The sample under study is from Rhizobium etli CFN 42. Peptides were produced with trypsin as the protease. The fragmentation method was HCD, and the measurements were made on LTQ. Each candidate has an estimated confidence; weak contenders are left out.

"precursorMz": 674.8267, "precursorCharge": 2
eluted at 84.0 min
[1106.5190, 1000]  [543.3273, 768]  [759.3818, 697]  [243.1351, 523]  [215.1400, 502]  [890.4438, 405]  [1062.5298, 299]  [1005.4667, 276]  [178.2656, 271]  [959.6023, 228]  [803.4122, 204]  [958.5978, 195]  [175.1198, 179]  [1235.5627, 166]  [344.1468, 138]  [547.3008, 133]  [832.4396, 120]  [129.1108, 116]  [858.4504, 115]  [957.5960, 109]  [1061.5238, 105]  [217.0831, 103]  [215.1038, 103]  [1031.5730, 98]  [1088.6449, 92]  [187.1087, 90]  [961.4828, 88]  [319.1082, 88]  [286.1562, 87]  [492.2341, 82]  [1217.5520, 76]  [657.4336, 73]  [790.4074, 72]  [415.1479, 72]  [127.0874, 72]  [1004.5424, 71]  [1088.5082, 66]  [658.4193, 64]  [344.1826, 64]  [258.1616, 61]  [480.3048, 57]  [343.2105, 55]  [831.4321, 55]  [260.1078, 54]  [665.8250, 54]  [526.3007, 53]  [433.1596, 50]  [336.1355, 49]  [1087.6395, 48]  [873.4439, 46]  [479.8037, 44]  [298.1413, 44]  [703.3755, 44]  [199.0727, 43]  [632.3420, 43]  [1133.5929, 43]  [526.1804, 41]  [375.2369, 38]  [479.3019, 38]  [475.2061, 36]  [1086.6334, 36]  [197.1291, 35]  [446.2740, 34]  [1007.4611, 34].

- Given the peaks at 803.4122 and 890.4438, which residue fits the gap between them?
  A residue mass of 87.0320, that of serine (S), matches the observed gap of 87.0316.

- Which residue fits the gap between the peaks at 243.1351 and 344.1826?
  The peaks are 101.0475 apart, matching threonine (T) with residue mass 101.0477.

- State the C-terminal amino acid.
  The residue is arginine (R).

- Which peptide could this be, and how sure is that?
  IETDSEMPASLR
Chance of being right: 99%
Other contenders: none

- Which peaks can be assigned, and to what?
  175.1198  y1
375.2369  y3
446.2740  y4
543.3273  y5
803.4122  y7
890.4438  y8
1005.4667  y9
1106.5190  y10
1235.5627  y11
243.1351  b2
344.1826  b3
526.3007  y5-NH3
1088.5082  y10-H2O
1217.5520  y11-H2O
215.1400  a2
665.8250  parent-H2O++
199.0727  int(TD-H2O)
217.0831  int(TD)
433.1596  int(ETDS)

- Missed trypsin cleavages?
  No missed sites.

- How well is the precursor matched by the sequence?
  The deviation from the calculated m/z of 674.8243 is +3.6 ppm.